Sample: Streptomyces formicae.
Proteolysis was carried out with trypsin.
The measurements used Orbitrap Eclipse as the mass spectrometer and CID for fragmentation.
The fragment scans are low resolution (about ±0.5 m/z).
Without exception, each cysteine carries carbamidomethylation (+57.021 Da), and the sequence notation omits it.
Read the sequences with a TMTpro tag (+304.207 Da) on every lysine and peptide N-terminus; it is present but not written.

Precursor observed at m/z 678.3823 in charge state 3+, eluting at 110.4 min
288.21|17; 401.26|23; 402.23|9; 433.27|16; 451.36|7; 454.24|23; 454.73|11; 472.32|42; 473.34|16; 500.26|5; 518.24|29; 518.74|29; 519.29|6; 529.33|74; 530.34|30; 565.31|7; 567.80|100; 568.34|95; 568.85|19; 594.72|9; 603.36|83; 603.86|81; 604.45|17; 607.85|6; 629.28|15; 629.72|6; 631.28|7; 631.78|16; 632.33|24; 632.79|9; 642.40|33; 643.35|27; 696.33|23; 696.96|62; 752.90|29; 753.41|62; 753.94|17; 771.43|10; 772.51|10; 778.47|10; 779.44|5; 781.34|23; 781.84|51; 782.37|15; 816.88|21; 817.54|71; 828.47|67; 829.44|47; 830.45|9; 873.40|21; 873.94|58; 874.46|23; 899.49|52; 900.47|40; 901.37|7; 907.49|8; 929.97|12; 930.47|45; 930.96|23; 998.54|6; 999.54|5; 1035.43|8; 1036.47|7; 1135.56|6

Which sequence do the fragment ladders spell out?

The uncharged mass of the precursor at m/z 678.3823 (3+) is 2032.125 Da.

The y ions, taken from the C-terminus, build up from water plus a proton (19.018):
y2 288.21: +269.19 = maybe L/I + R; order not shown
y3 401.26: +113.05 = L/I
y4 472.32: +71.06 = A
y5 529.33: +57.01 = G
y6 642.40: +113.07 = L/I
y7 771.43: +129.03 = E
y8 828.47: +57.04 = G
y9 899.49: +71.02 = A
y10 998.54: +99.05 = V
End of the y ladder to MH+: 1034.59 = a gap, left open

b ions, from the N-terminus, starting at a proton (1.007):
b(n) 433.27: +432.26 = maybe Q, or A + G, after taking off the terminal +304.21; order not shown
b(n) 631.28: +198.01 = maybe P + T, or V + V; order not shown
b(n) 778.47: +147.19 = F
b(n) 907.49: +129.02 = E
b(n) 1035.43: +127.94 = Q

Reading, N- to C-terminus: <432.26><198.01>FEQVAGELGAL<269.19> (unresolved stretches are given as masses). L is written for L/I.

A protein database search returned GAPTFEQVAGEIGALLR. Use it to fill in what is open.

(tmtpro)-GA weighs 432.266, for the gap of 432.26.
PT weighs 198.100, for the gap of 198.01.
LR weighs 269.185, for the gap of 269.19.
The whole peptide comes to 2032.128 Da, against 2032.125 measured.

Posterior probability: 99%
Annotation: 288.21 [y2 +LR] | 401.26 [y3 +L] | 472.32 [y4 +A] | 529.33 [y5 +G] | 642.40 [y6 +I] | 771.43 [y7 +E] | 828.47 [y8 +G] | 899.49 [y9 +A] | 998.54 [y10 +V] | 500.26 [y10++] | 433.27 [b2 +GA] | 631.28 [b4 +PT] | 778.47 [b5 +F] | 907.49 [b6 +E] | 1035.43 [b7 +Q] | 567.80 [b8++ +V] | 603.36 [b9++ +A] | 632.33 [b10++ +G] | 696.33 [b11++ +E] | 781.84 [b13++ +IG] | 816.88 [b14++ +A] | 873.94 [b15++ +L] | 930.47 [b16++ +L] | 772.51 [b13-H2O++] | 454.24 [y4-H2O or b6++] | 752.90 [b12++ or y14++] | 402.23 [y3 M+1] | 473.34 [y4 M+1] | 779.44 [b5 M+1]